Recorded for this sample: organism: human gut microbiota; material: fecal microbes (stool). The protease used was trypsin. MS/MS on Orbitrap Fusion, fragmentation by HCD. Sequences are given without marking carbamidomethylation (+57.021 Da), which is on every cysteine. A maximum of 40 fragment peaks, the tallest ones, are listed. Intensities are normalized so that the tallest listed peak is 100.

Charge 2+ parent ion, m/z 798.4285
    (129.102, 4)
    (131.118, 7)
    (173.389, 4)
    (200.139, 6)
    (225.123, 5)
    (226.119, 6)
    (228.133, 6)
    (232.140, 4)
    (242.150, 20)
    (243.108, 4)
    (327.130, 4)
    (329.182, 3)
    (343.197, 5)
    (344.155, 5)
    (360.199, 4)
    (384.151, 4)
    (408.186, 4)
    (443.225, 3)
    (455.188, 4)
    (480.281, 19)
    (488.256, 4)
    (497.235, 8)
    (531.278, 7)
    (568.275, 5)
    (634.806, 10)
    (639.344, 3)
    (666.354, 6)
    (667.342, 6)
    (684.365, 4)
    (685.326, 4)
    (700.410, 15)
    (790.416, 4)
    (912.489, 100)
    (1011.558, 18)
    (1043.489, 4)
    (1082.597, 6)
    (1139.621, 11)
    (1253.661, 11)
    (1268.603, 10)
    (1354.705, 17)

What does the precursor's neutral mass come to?
The neutral mass is 1594.842 Da, from (m/z − 1.00728) × 2.

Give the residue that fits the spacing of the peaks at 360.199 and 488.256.
The gap amounts to 128.057; the matching residue is glutamine (Q) at residue mass 128.059.

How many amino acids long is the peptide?
15 residues in total.

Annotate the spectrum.
y2 = 232.140; y3 = 360.199; y4 = 488.256; y6 = 700.410; y8 = 912.489; y9 = 1011.558; y10 = 1082.597; y11 = 1139.621; y12 = 1253.661; y13 = 1354.705; b2 = 242.150; b3 = 343.197; b7 = 684.365; b2-NH3 = 225.123; b5-NH3 = 497.235; b6-NH3 = 568.275; b7-H2O = 666.354; b7-NH3 = 667.342; internal GAV = 228.133; internal NGA = 243.108; internal QTN = 344.155

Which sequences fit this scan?
LQTNGAVPDVLQQGR [99%]